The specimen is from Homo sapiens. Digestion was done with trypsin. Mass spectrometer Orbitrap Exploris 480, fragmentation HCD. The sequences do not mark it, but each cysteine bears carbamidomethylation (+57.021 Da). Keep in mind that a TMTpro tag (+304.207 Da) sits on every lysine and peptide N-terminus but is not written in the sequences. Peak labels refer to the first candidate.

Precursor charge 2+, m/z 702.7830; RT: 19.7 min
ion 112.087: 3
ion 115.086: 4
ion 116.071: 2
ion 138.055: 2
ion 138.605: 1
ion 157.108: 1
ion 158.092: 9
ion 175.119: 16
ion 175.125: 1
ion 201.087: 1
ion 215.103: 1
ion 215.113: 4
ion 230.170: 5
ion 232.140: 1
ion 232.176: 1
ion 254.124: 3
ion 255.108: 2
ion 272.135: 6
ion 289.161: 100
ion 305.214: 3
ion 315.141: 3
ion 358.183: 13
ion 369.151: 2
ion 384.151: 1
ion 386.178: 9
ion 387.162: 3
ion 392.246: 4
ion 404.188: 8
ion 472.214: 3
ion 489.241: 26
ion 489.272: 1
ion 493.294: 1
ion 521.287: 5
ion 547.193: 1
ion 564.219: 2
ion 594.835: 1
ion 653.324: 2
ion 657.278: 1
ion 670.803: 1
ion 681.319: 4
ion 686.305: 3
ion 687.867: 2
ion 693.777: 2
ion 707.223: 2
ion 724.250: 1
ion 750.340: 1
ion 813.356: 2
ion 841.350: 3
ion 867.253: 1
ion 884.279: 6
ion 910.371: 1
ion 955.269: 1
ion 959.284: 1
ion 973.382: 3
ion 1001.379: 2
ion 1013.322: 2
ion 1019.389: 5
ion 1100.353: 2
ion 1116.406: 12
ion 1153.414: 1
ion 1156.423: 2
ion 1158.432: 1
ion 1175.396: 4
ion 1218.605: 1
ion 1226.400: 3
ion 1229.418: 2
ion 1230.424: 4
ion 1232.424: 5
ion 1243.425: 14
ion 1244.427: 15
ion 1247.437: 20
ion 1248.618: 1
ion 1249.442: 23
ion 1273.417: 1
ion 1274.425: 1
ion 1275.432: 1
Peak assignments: [(112.087, "imm R-17"), (157.108, "y1-18"), (158.092, "y1-17"), (175.119, "y1"), (215.113, "y2-17"), (232.140, "y2"), (272.135, "y3-17"), (289.161, "y3"), (305.214, "tag ion"), (386.178, "y4-18"), (387.162, "y4-17"), (392.246, "b1"), (404.188, "y4"), (493.294, "a2"), (521.287, "b2"), (547.193, "y5-17"), (564.219, "y5"), (653.324, "a3"), (681.319, "b3"), (693.777, "prec-18(2+)"), (707.223, "y6-17"), (724.250, "y6"), (813.356, "a4"), (841.350, "b4"), (867.253, "y7-17"), (884.279, "y7"), (973.382, "a5"), (1001.379, "b5"), (1013.322, "y8"), (1116.406, "b6")]
Suggested sequence: SECCCDGGR
Probability correct: 0.99
Elemental formula: C45[13C]7H86N16[15N]2O21S3
Mass error: -2.7 ppm
Share of listed intensity explained: 53%
Neutral mass: 1403.551 Da